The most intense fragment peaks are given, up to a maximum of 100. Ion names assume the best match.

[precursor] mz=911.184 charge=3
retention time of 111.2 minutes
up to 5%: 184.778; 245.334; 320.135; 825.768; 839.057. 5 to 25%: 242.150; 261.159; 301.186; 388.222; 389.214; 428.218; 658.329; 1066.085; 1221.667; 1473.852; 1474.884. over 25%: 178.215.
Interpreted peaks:
* 301.186 = y3
* 388.222 = y4
* 1473.852 = y14
* 1066.085 = y20^2+
* 242.150 = b2
* 389.214 = b3
Peptide matches:
  QLFLVPTATTWPGVAHVLLIWSPGK (good)
Molecular formula: C133H203N31O31
Theoretical neutral mass: 2730.5261 Da
Cleavages seen: 6 of 24
Protein match: BLOC-2 complex member HPS6 (HPS6, Q86YV9)

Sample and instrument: The sample was taken from Homo sapiens. Sample conditions: strain: HEK293T; material: cells; genotype: mysterin RING finger and RZ finger mutant (H4014N/H4509A) overexpression; extract: K-ε-GG ubiquitin remnant peptide enrichment. Digestion: trypsin. Instrument: Orbitrap Fusion Lumos (fragmentation by HCD).